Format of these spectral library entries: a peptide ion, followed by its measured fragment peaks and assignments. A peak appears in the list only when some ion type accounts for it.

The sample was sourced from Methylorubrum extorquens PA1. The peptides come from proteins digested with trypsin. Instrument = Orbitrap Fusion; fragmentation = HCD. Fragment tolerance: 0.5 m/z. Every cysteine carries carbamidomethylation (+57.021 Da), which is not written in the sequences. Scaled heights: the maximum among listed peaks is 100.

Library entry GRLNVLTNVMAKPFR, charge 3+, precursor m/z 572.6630
175.21 / 31 = y1
309.24 / 48 = b3-H2O
369.01 / 13 = b7-H2O++
419.20 / 69 = y3
420.19 / 17 = y3 13C
484.30 / 15 = b9++
540.35 / 49 = b5
547.40 / 39 = y4
589.06 / 17 = y10++
618.47 / 61 = y5
638.58 / 13 = y11++
653.54 / 30 = b6
654.52 / 13 = b6 13C
749.42 / 100 = y6
750.46 / 35 = y6 13C
754.53 / 21 = b7
831.55 / 15 = y7-NH3
848.50 / 13 = y7
868.64 / 46 = b8
962.68 / 14 = y8
967.67 / 32 = b9
968.70 / 12 = b9 13C
Probability correct: 0.99

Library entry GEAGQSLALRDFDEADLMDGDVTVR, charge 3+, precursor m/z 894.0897
187.06 / 37 = b2
274.13 / 17 = y2
375.22 / 41 = y3
474.32 / 28 = y4
646.47 / 52 = y6
681.12 / 19 = b13++
745.61 / 27 = b14++
761.50 / 85 = y7
762.50 / 43 = y7 13C
780.84 / 15 = b15++
838.61 / 18 = b16++
849.32 / 20 = y15++
927.56 / 25 = y16++
984.18 / 70 = y17++
1019.71 / 26 = y18++
1120.00 / 100 = y20++
1247.64 / 20 = y23++
Probability correct: 0.99

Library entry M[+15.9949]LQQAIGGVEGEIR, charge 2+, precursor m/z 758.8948
175.09 / 11 = y1
233.05 / 18 = a2
261.13 / 9 = b2
270.15 / 10 = y2-H2O
288.26 / 10 = y2
389.17 / 24 = b3
399.21 / 21 = y3-H2O
457.38 / 7 = y4-NH3
474.17 / 14 = y4
517.24 / 7 = b4
588.37 / 28 = b5
603.38 / 13 = y5
702.31 / 12 = y6
816.57 / 100 = y8
817.62 / 13 = y8 13C
929.62 / 47 = y9
930.62 / 7 = y9 13C
1000.61 / 32 = y10
1001.61 / 6 = y10 13C
1128.63 / 26 = y11
Probability correct: 0.99

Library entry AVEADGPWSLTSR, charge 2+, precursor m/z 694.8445
143.18 / 100 = a2
171.05 / 71 = b2
175.17 / 30 = y1
300.17 / 45 = b3
363.25 / 37 = y3
476.25 / 17 = y4
563.45 / 71 = y5
686.19 / 30 = precursor-H2O++
846.62 / 21 = y7
903.60 / 81 = y8
904.65 / 22 = y8 13C
1018.48 / 60 = y9
1019.43 / 29 = y9 13C
1089.69 / 15 = y10
1218.64 / 33 = y11
Probability correct: 0.99

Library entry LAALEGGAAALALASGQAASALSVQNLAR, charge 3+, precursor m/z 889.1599
175.11 / 17 = y1
185.10 / 29 = b2
246.00 / 21 = y2
256.13 / 53 = b3
341.27 / 15 = y3-H2O or a4
473.33 / 53 = y4
498.41 / 19 = b5
584.41 / 18 = y5-NH3 or a7
597.66 / 27 = b14++
601.21 / 60 = y5
602.17 / 26 = y5 13C
683.46 / 18 = b8
700.50 / 40 = y6
754.55 / 26 = b9
769.27 / 35 = b18++
787.44 / 100 = y7
788.50 / 48 = y7 13C
825.52 / 27 = b10
826.57 / 14 = b10 13C
900.65 / 62 = y8
901.56 / 38 = y8 13C
938.50 / 30 = b11
971.70 / 39 = y9
972.67 / 20 = y9 13C
1009.63 / 33 = b12
1058.74 / 39 = y10
1059.59 / 21 = y10 13C
1122.74 / 18 = b13
1129.69 / 35 = y11
1130.68 / 16 = y11 13C
1193.71 / 19 = b14
1200.85 / 15 = y12
1201.74 / 18 = b27-H2O++
Probability correct: 0.99

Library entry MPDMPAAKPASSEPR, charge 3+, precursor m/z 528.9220
175.12 / 9 = y1
229.07 / 10 = b2
272.09 / 49 = y2
344.00 / 44 = b3
371.12 / 9 = y11+++
372.11 / 27 = y7++
436.47 / 9 = y8++
457.27 / 17 = b4-H2O
485.26 / 36 = y14+++
507.26 / 16 = y10++
555.67 / 56 = y11++
575.37 / 22 = y5
576.47 / 8 = y5 13C
621.36 / 16 = y12++
643.34 / 12 = b6
646.47 / 18 = y6
678.93 / 38 = y13++
727.42 / 56 = y14++
743.41 / 100 = y7
744.41 / 27 = y7 13C
1110.76 / 9 = y11
Probability correct: 0.99